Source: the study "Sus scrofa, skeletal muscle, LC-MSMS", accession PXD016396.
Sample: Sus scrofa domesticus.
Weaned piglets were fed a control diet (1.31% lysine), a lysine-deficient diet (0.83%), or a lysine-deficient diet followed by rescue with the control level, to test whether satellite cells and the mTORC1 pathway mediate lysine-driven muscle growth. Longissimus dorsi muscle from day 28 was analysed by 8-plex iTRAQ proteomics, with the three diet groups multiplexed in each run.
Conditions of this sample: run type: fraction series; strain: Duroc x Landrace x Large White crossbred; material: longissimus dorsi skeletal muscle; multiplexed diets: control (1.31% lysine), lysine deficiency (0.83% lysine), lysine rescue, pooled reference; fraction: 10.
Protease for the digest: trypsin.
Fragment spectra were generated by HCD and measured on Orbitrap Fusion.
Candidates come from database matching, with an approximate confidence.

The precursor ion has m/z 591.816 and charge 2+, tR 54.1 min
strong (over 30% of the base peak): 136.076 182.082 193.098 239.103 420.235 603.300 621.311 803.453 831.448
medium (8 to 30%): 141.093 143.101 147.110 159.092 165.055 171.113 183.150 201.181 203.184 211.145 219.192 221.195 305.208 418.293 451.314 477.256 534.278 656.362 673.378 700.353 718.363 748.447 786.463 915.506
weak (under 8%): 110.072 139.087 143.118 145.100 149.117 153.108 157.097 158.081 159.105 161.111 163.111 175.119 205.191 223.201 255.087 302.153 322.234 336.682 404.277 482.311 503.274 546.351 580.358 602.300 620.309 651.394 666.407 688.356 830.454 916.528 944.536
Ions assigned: 136.076 immonium Y; 143.118 internal LG-28; 171.113 internal LG; 182.082 y1; 183.150 internal PI-28; 211.145 internal PI; 239.103 y2; 420.235 b1; 477.256 b2; 534.278 b3; 603.300 b4-18; 621.311 b4; 688.356 y7-18; 700.353 b5-18; 718.363 b5; 803.453 a6; 831.448 b6; 944.536 b7
Suggested sequence: [iTRAQ8plex]-DGGSPILGY
Probability: 50%
Next best: [iTRAQ8plex]-DGGSPIIGY - 50%
Mass alone cannot separate the I and L versions.